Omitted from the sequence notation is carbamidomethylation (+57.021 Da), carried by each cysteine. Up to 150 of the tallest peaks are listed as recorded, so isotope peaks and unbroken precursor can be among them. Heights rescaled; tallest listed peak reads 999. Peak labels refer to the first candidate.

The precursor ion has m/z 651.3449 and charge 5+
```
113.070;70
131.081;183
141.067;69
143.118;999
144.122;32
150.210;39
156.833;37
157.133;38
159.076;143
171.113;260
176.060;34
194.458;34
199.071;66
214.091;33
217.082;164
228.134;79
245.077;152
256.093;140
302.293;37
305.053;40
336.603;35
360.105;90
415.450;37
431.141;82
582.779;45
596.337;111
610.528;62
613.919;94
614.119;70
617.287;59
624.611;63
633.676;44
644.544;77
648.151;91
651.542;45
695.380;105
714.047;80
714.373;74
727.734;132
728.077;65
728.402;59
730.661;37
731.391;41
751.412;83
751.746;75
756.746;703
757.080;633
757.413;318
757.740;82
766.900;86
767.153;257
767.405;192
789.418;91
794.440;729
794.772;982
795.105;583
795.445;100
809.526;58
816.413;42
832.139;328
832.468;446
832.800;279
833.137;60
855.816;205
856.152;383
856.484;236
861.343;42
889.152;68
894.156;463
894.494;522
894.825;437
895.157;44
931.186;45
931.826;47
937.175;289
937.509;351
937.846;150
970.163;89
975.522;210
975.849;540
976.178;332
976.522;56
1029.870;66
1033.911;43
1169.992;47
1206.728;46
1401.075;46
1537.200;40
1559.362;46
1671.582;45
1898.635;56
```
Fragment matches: 727.734: y18^3+ | 756.746: y19^3+ +S | 794.440: y20^3+ +I | 832.139: y21^3+ +I | 855.816: y22^3+ +A | 894.156: y23^3+ +D | 937.175: y24^3+ +E | 975.522: y25^3+ +D | 171.113: b2 +GL | 228.134: b3 +G | 143.118: a2 | 131.081: int(GT-CO) | 141.067: int(GT-H2O) | 159.076: int(GT) | 199.071: int(TD-H2O) | 217.082: int(TD) | 245.077: int(DE) | 360.105: int(DED) | 431.141: int(DEDA) | 144.122: a2 isotope | 757.080: y19^3+ isotope | 757.413: y19^3+ 2nd isotope | 757.740: y19^3+ 3rd isotope | 794.772: y20^3+ isotope | 795.105: y20^3+ 2nd isotope | 795.445: y20^3+ 3rd isotope | 832.468: y21^3+ isotope | 832.800: y21^3+ 2nd isotope | 833.137: y21^3+ 3rd isotope | 856.152: y22^3+ isotope | 856.484: y22^3+ 2nd isotope | 894.494: y23^3+ isotope | 894.825: y23^3+ 2nd isotope | 895.157: y23^3+ 3rd isotope | 937.509: y24^3+ isotope | 937.846: y24^3+ 2nd isotope | 975.849: y25^3+ isotope | 976.178: y25^3+ 2nd isotope
Candidate: GLGTDEDAIISVLAYRNTAQRQEIRTAYK, strong, 90%
Mods: none; Monoisotopic mass: 3251.6899 Da

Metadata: Source species: Homo sapiens. Digestion of the proteins employed trypsin. Fragmented using HCD.